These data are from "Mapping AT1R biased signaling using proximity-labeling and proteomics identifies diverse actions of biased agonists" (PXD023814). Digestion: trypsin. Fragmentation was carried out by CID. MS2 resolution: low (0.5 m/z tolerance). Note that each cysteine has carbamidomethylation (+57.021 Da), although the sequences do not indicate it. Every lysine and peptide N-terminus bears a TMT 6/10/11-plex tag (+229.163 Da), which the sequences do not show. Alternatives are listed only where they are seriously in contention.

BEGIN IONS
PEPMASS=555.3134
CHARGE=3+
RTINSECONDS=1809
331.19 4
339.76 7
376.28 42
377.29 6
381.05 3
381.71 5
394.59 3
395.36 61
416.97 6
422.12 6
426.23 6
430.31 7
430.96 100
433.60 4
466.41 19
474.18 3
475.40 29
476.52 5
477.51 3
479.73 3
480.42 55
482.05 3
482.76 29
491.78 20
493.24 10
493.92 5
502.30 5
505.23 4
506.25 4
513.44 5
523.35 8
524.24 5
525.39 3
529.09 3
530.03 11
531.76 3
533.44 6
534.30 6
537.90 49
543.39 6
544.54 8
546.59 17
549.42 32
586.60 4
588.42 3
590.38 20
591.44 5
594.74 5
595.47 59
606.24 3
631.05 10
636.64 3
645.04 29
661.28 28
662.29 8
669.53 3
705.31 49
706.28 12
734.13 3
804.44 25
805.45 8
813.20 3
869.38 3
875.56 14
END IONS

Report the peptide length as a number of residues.
It has 10 residues.

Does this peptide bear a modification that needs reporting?
The answer is no.

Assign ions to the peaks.
376.28 (y1); 395.36 (b4++); 430.96 (b5++); 475.40 (y2); 476.52 (y2 isotope); 480.42 (b6++); 493.24 (y7-H2O++); 502.30 (y7++); 537.90 (b7++); 549.42 (p-H2O+++); 590.38 (y3); 591.44 (y3 isotope); 595.47 (b8++); 645.04 (b9++); 661.28 (b3); 662.29 (b3 isotope); 705.31 (y4); 706.28 (y4 isotope); 804.44 (y5); 805.45 (y5 isotope); 875.56 (y6)

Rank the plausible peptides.
- FFHQAVDDVK: 99%

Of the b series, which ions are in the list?
b3, b4, b5, b6, b7, b8 and b9.